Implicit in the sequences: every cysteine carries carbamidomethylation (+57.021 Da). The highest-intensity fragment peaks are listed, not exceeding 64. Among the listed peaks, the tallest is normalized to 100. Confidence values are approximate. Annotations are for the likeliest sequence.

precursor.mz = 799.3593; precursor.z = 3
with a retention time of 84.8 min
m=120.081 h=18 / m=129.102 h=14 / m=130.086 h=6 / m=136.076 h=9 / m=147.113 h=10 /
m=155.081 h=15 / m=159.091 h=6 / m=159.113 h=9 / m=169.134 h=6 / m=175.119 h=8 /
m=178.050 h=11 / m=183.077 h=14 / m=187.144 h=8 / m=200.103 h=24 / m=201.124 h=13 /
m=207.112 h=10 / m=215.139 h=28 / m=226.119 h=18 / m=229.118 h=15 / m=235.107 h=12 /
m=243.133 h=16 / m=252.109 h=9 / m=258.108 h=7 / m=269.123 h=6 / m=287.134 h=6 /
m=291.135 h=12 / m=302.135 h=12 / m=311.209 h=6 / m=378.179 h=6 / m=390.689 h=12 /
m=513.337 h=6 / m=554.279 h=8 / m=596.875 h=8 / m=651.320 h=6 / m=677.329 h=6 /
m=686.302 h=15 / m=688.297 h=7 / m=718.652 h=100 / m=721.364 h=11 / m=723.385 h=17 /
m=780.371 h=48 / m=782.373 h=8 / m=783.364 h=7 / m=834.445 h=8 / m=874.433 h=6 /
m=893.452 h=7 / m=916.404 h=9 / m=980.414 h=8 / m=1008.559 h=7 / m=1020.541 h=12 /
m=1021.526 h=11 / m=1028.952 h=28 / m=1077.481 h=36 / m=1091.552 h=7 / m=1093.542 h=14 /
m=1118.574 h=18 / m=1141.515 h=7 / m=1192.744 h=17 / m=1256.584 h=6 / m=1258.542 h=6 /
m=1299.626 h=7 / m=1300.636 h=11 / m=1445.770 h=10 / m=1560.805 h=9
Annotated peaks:
y1 +R 175.119
y4 +MFT 554.279
y6 +PE 780.371
y6++ 390.689
y7 +L 893.452
y9 +GA 1021.526
y10 +P 1118.574
y17++ 980.414
y18++ +P 1028.952
y18+++ 686.302
y19++ +P 1077.481
y19+++ 718.652
b2 +LE 243.133
y4-NH3++ 269.123
a2 215.139
internal APG 226.119
imm F 120.081
Hits:
1. LEPPEAQMECAPGALPEMFTR + a sodium ion in place of a proton (+21.982 Da) (site open), probability 40%
Neutral mass: 2395.056 Da

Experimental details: organism=Dicentrarchus labrax. Sample conditions: material: blood serum. Proteolytic enzyme: trypsin. The data come from Orbitrap Exploris 480.